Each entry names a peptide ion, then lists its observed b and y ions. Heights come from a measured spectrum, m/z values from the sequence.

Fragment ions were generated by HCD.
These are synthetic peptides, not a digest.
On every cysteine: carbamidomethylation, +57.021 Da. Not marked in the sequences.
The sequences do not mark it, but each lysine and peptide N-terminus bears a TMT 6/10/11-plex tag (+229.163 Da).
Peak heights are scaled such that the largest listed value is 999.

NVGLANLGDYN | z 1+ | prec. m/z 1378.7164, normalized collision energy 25
344.213 210 b1
443.282 450 b2
500.303 130 b3
581.257 50 y5
613.387 569 b4
684.424 689 b5
695.299 40 y6
766.337 40 y7
798.467 589 b6
911.551 799 b7
936.442 50 y9
968.573 210 b8
1035.510 40 y10
1083.600 999 b9
1246.663 470 b10

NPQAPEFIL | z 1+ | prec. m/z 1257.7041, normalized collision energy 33
344.213 779 b1
441.266 100 b2
569.324 889 b3
618.350 150 y5
640.362 999 b4
689.387 60 y6
737.414 30 b5
866.457 190 b6
914.498 160 y8
1013.525 220 b7
1126.609 150 b8

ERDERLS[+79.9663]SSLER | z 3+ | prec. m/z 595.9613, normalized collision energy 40
175.119 999 y1
258.161 20 b2 2+
304.162 40 y2
315.674 130 b3 2+
359.213 100 b1
380.195 20 b4 2+
417.246 50 y3
458.246 100 b5 2+
504.278 90 y4
514.788 50 b6 2+
515.314 110 b2
591.310 160 y5
630.341 480 b3
759.383 80 b4

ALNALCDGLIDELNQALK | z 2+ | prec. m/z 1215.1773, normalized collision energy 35
301.207 470 b1
376.276 799 y1
414.291 410 b2
489.360 440 y2
528.334 500 b3
560.397 400 y3
599.371 649 b4
688.456 220 y4
712.456 599 b5
802.498 340 y5
872.486 220 b6
915.582 240 y6
987.513 999 b7
1044.625 500 y7
1157.619 440 b9
1159.652 400 y8
1270.703 280 b10
1272.736 260 y9
1385.730 440 b11
1442.842 649 y11
1514.772 200 b12
1557.869 160 y12
1627.856 110 b13
1717.899 240 y13
1741.899 70 b14
1830.983 90 y14
1869.958 70 b15
1902.020 60 y15
1940.995 70 b16

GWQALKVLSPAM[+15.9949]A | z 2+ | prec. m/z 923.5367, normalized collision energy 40
237.090 160 y2
287.192 270 b1
308.127 60 y3
405.180 110 y4
473.271 250 b2
571.858 999 b6 2+
601.330 330 b3
621.392 689 b7 2+
672.367 420 b4
677.934 559 b8 2+
721.450 430 b9 2+
769.977 40 b10 2+
785.451 360 b5
805.495 110 b11 2+
1142.709 190 b6
1241.777 100 b7
1354.861 40 b8

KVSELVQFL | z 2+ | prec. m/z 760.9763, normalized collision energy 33
132.102 30 y1
279.170 90 y2
407.229 40 y3
451.789 110 b4 2+
508.331 270 b5 2+
557.865 440 b6 2+
587.428 20 b1
621.895 999 b7 2+
695.429 230 b8 2+
902.571 30 b4
1015.655 50 b5
1114.724 90 b6
1242.782 30 b7

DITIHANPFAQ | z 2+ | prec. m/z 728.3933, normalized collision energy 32
147.076 50 y1
218.114 90 y2
345.197 30 b1
365.182 30 y3
405.240 320 b5 2+
440.758 250 b6 2+
458.281 40 b2
462.235 260 y4
497.780 999 b7 2+
546.306 350 b8 2+
559.329 150 b3
576.278 30 y5
619.840 210 b9 2+
655.359 130 b10 2+
672.413 320 b4
784.374 20 y7
809.472 180 b5
880.509 140 b6
994.552 200 b7